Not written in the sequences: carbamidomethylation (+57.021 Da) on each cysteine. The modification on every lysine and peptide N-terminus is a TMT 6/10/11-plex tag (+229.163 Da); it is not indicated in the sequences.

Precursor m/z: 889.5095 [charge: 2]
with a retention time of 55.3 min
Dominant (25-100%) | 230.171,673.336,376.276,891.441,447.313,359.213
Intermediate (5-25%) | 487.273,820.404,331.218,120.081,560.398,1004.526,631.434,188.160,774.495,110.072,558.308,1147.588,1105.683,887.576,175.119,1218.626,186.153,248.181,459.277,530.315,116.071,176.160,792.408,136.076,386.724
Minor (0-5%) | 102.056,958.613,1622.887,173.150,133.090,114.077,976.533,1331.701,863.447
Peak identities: y1 = 376.276, y2 = 447.313, y3 = 560.398, y4 = 631.434, y5 = 774.495, y6 = 887.576, y7 = 958.613, y8 = 1105.683, b1 = 359.213, b2 = 487.273, b3 = 558.308, b4 = 673.336, b5 = 820.404, b6 = 891.441, b7 = 1004.526, b8 = 1147.588, b9 = 1218.626, b10 = 1331.701, a1 = 331.218, a2 = 459.277, a3 = 530.315, a5 = 792.408, a6 = 863.447, a7 = 976.533, immonium E = 102.056, immonium F = 120.081, tag ion = 230.171
Call: EQADFAIE[Methyl]ALAK
Match probability: 65%
Alternatives: EQADFALE[Methyl]ALAK [25%]

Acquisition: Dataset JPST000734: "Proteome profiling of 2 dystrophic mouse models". The sample analysed here came from Mus musculus. The sample: strain: C57BL/6 background; material: tibialis anterior muscle; health: mixed: healthy and Duchenne muscular dystrophy models; time: 16 weeks of age; multiplexed genotypes: wild type, mdx, mdx52 (3 mice each); fraction: IEF fraction 34. The peptides come from proteins digested with trypsin. Measured on Q Exactive (HCD).